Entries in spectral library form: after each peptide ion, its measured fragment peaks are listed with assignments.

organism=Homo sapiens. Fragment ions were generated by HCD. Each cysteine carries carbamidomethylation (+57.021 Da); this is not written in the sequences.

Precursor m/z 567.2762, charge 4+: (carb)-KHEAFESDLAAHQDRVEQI
- 120.081: 100 [immonium F]
- 314.664: 65
- 887.459: 63 [y7]
- 306.150: 50
- 512.763: 45 [y8++]
- 1024.515: 42 [y8]
- 1095.556: 32 [y9]
- 741.367: 29 [y13++]
- 509.245: 27 [b4]
- 759.403: 26 [y6]
- 640.341: 25 [y11++]
- 870.434: 24 [y7-NH3]
- 316.151: 23 [internal SDL]
- 270.632: 22
- 338.147: 21 [internal HEA]
- 492.221: 20 [b4-NH3]
- 583.800: 20 [y10++]
- 242.150: 20 [y2-H2O]
- 201.123: 20 [internal DL-CO]
- 231.124: 20
- 241.130: 20
- 267.109: 18 [internal HE]
- 611.796: 18
- 132.102: 18 [y1]
- 613.311: 17
- 466.242: 17
- 549.243: 17
- 274.129: 16
- 277.119: 16 [internal FE]
- 756.366: 16
- 203.066: 16 [internal SD]
- 209.103: 16 [internal AH]
- 229.118: 16 [internal DL]
- 243.134: 15 [y2-NH3]
- 447.215: 15
- 387.188: 15 [internal SDLA]
- 328.661: 15 [b5++]
- 675.828: 14
- 639.292: 14 [b5-NH3]
- 620.282: 14
- 697.859: 14 [y12++]
- 1166.610: 13 [y10]
- 1007.501: 13 [y8-NH3]
- 575.291: 13 [y10-NH3++]
- 266.161: 13
- 970.399: 13 [b8-NH3]
- 893.423: 13
- 869.455: 13 [y7-H2O]
- 464.227: 13
- 644.376: 12 [y5]
- 628.308: 12
- 656.320: 12 [b5]
- 504.254: 12 [y8-NH3++]
- 249.123: 12 [internal FE-CO]
- 379.185: 12
- 483.236: 12
- 495.745: 12
- 485.212: 12 [b8-H2O++]
- 320.135: 12 [internal HEA-H2O]
- 297.637: 12
- 548.283: 11 [y9++]
- 632.311: 11
- 740.343: 11
- 260.161: 11 [y2]
Confidence in the match: 0.99

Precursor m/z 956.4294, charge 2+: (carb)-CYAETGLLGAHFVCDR
- 367.107: 100 [b2]
- 204.044: 83 [b1]
- 961.430: 75 [y8]
- 438.144: 57 [b3]
- 1074.516: 50 [y9]
- 1244.622: 46 [y11]
- 1345.668: 42 [y12]
- 175.119: 36 [y1]
- 833.373: 35 [y6]
- 136.076: 34 [immonium Y]
- 176.049: 25 [a1]
- 841.522: 25
- 696.315: 25 [y5]
- 912.563: 24
- 1474.709: 23 [y13]
- 276.098: 23
- 454.230: 22
- 1187.598: 21 [y10]
- 450.177: 21 [y3]
- 707.245: 21 [b6-H2O]
- 1545.746: 18 [y14]
- 340.185: 18
- 938.546: 18
- 549.244: 17 [y4]
- 567.188: 17 [b4]
- 904.407: 16 [y7]
- 133.043: 16 [immonium C(cam)]
- 573.223: 14
- 395.137: 13
- 364.151: 13 [internal YAE]
- 644.258: 12
- 324.102: 12
- 296.107: 12
- 568.318: 11
- 388.256: 11
- 235.119: 11
- 275.172: 10
- 453.272: 10
- 928.495: 9
- 938.448: 9
- 341.145: 9
- 488.320: 9
- 129.102: 9
- 227.102: 9
- 650.228: 8 [b5-H2O]
- 147.113: 8
- 567.316: 8
- 502.186: 8
- 481.219: 7 [y8++]
- 293.114: 7
- 524.184: 7
- 1457.718: 7
- 310.176: 7
- 1708.845: 7
- 235.108: 7 [internal YA]
- 411.224: 6
- 201.087: 6 [internal AE]
- 322.086: 6
- 215.139: 6
- 572.221: 6
- 355.198: 6
- 537.762: 6 [y9++]
- 290.146: 6 [y2]
- 187.144: 6
Confidence in the match: 0.99